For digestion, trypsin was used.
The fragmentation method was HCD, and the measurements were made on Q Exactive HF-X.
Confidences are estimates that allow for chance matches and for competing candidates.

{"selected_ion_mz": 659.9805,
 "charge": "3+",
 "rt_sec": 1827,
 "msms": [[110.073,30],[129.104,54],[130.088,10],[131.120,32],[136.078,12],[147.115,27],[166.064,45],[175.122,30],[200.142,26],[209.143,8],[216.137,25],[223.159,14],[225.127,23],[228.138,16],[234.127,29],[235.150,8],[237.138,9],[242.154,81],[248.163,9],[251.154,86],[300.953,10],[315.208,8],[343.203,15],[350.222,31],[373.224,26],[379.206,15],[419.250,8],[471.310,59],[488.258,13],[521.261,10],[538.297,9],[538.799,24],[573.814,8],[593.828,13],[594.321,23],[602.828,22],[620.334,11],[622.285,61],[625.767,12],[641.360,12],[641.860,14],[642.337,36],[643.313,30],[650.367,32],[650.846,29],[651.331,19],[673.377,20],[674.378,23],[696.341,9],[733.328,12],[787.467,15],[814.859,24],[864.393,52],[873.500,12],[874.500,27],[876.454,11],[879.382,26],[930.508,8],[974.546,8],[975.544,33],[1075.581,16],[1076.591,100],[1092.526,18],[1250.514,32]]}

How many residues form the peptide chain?
16 residues.

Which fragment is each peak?
y1 +K: 147.115
y2 +T: 248.163
y3 +M: 379.206
y7: 879.382
y10 +PNC(+57.02): 1250.514
y12^2 +SK: 733.328
y13^2 +Y: 814.859
y14^2 +V: 864.393
y15^3 +H: 622.285
b2 +IH: 251.154
b3 +V: 350.222
y1-H2O: 129.104
y1-NH3: 130.088
a2: 223.159
immonium H: 110.073
immonium Y: 136.078

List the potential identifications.
IHVYSKPNC(+57.02)PQC(+57.02)DMTK, probability 0.99
Likely co-fragmented peptide: IQTTSLSDPAKR (2+), giving y1 175.122, b2 242.154, b3 343.203, y4 471.310, y6 673.377, y9 974.546, y10 1075.581